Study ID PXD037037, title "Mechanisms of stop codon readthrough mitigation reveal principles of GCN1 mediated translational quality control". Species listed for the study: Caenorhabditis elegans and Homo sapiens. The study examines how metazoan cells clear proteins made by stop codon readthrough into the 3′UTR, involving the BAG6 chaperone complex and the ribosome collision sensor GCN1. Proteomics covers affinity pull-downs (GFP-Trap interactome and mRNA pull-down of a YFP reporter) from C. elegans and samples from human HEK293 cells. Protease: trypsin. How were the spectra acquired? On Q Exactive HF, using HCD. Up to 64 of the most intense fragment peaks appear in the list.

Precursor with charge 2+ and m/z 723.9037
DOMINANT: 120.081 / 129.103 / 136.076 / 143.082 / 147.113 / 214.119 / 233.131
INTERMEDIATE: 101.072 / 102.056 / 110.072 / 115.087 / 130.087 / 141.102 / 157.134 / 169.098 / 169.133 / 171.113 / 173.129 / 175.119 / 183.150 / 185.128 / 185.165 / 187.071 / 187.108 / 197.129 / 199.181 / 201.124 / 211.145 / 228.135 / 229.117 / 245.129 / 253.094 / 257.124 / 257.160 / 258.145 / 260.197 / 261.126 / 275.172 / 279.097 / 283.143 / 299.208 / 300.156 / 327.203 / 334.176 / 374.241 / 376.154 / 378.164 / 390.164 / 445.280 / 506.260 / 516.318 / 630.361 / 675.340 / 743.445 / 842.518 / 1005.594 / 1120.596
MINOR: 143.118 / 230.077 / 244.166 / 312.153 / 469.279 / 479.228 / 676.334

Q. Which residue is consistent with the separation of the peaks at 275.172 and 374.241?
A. Measured gap 99.069 versus residue mass 99.068: a match to valine (V).

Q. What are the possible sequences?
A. AAAIDYVLNAAVQK 99%

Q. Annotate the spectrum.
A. {"101.072": "immonium Q", "115.087": "a2", "129.103": "y1-H2O", "130.087": "y1-NH3", "136.076": "immonium Y", "143.082": "b2", "147.113": "y1", "214.119": "b3", "257.124": "int NAA", "257.160": "y2-H2O", "258.145": "y2-NH3", "275.172": "y2", "299.208": "a4", "300.156": "int AID", "327.203": "b4", "374.241": "y3", "445.280": "y4", "516.318": "y5", "630.361": "y6", "743.445": "y7", "842.518": "y8", "1120.596": "y10"}

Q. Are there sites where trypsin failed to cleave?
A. The peptide contains none.